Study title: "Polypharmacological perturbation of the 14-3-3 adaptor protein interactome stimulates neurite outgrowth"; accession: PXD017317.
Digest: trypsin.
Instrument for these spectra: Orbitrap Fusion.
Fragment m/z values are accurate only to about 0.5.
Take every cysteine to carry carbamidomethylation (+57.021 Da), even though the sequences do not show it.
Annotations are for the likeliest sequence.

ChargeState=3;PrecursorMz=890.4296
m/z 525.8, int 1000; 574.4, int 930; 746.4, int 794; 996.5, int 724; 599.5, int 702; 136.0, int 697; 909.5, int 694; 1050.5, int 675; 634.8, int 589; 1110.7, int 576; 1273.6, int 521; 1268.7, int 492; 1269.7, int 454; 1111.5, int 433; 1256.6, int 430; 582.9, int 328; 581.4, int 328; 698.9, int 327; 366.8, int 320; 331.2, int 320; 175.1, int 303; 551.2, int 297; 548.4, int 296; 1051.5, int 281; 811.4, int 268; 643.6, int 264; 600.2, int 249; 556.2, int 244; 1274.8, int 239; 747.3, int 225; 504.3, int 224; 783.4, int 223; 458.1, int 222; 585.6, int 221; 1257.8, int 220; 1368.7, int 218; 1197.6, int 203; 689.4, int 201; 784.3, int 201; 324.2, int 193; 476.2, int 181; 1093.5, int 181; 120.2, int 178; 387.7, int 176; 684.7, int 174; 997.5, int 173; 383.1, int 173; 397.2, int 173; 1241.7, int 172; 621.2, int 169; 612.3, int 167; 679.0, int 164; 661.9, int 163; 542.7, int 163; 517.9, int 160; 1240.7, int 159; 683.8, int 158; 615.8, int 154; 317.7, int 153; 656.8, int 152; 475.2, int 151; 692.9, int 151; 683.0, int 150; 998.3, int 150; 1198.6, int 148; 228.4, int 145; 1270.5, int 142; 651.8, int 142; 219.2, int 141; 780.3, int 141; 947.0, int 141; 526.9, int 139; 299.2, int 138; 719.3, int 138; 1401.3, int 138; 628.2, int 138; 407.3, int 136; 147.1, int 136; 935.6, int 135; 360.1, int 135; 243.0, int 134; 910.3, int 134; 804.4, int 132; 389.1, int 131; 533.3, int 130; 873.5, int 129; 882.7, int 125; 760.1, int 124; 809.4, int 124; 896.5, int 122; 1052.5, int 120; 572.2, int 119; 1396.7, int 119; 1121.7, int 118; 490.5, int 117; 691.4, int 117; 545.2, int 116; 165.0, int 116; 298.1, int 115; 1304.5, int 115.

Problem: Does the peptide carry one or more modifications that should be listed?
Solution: Nope.

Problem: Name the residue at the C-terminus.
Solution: It is arginine (R).

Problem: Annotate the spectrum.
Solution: 525.8 = b(10)++, 574.4 = y(6), 746.4 = y(8), 996.5 = y(10), 599.5 = b(11)++, 136.0 = imm(Y), 909.5 = y(9), 1050.5 = b(10), 634.8 = b(12)++, 1110.7 = y(11), 1273.6 = y(12), 1268.7 = b(12), 1269.7 = b(12) isotope, 698.9 = b(13)++, 331.2 = y(3), 175.1 = y(1), 551.2 = b(5), 1051.5 = b(10) isotope, 747.3 = y(8) isotope, 1197.6 = b(11) or y(22)-H2O++, 689.4 = y(7), 1093.5 = y(11)-NH3, 120.2 = imm(F), 997.5 = y(10) isotope, 475.2 = y(5), 935.6 = b(9), 910.3 = y(9) isotope, 1396.7 = b(13)

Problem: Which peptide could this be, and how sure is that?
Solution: SGLHRPVSTDFAQYNSYGDVSGGVR
Est. probability: 99%

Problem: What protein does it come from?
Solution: Actin-binding LIM protein 1 (Ablim1, A0A8I5Y6A1), residues 773 to 797 (shared; other genes: 1).

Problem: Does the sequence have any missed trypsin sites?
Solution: None were missed.

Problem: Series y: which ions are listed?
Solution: y1, y3, y5, y6, y7, y8, y9, y10, y11 and y12.